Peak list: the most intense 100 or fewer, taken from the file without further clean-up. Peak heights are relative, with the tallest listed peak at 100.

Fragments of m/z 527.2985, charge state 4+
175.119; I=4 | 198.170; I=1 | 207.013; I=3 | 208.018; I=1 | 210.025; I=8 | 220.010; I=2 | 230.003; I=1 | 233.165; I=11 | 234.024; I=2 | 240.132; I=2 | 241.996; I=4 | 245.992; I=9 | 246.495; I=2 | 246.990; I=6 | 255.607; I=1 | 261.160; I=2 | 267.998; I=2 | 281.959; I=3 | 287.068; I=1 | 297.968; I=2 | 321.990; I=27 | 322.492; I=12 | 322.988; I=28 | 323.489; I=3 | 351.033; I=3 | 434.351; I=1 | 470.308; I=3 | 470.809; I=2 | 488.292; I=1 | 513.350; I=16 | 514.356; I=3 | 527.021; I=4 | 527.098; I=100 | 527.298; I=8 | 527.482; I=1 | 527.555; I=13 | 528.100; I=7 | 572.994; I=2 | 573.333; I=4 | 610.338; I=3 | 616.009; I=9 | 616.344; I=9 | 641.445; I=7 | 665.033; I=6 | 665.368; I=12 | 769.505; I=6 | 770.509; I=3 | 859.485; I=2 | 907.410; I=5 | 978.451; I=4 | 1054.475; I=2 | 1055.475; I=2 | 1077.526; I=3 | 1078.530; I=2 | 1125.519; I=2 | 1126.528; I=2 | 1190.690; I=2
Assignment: LFEITREYDAVQKPLKR
Match confidence: near certain
Formula: C96H156N26O27
Monoisotopic mass: 2105.1633 Da
Explained intensity: 28%
Backbone bonds with an ion: 8 of 16
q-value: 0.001
Residues the ladder does not order: I4-D9, A10-V11, P14-K16
Fragment annotation: y1 +R (175.119), y4 +PLK (513.350), y5 +K (641.445), y6 +Q (769.505), y8^2 +AV (470.308), y14^3 (572.994), y15^3 +E (616.009), y16^3 +F (665.033), b2 +LF (261.160), a2 (233.165), p^4 (527.298), y8^2 iso1 (470.809), y4 iso1 (514.356), y14^3 iso1 (573.333), y15^3 iso1 (616.344), y16^3 iso1 (665.368), y6 iso1 (770.509)

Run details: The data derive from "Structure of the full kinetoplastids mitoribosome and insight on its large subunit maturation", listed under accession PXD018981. Species in the dataset: Leishmania tarentolae and Trypanosoma cruzi cruzi. Cleaved with trypsin. Acquisition was done on Q Exactive.